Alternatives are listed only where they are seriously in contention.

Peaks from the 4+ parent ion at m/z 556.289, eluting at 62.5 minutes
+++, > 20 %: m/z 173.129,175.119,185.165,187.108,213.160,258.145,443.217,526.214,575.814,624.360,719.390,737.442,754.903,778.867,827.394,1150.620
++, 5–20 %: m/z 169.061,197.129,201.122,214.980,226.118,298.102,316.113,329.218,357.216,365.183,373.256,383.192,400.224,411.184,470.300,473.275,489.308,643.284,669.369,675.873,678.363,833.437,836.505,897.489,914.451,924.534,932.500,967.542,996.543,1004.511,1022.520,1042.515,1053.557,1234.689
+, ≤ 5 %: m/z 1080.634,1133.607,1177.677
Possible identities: {"EGEIDVAASSIPELERHIEK": 0.90}
Chemical formula: C95H156N26O35
Matched intensity: 47%
Source protein: Bromodomain adjacent to zinc finger domain protein 2A (Baz2a, Q91YE5)
Measured neutral mass: 2221.127 Da
Residues whose order the peaks leave open: E1-E3, D5-V6, S10-I11, L14-K20
Fragment annotation:
| m/z | ion |
|---|---|
| 169.061 | b2-H2O |
| 173.129 | internal SI-CO |
| 201.122 | internal SI |
| 258.145 | y2-H2O |
| 298.102 | b3-H2O |
| 316.113 | b3 |
| 411.184 | b4-H2O |
| 526.214 | b5-H2O |
| 575.814 | y9^2 |
| 643.284 | b6 |
| 675.873 | y11^2 |
| 719.390 | y12^2 |
| 754.903 | y13^2 |
| 897.489 | y16^2 |
| 924.534 | y7 |
| 1053.557 | y8 |
| 1133.607 | y9-NH3 |
| 1150.620 | y9 |

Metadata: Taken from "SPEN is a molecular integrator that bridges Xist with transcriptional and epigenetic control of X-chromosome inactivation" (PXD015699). The origin of the sample is Mus musculus. Sample details: material: nuclear extract; extract: GFP-trap immunoprecipitate. Proteolysis: trypsin. Instrument = Q Exactive HF-X; fragmentation = HCD.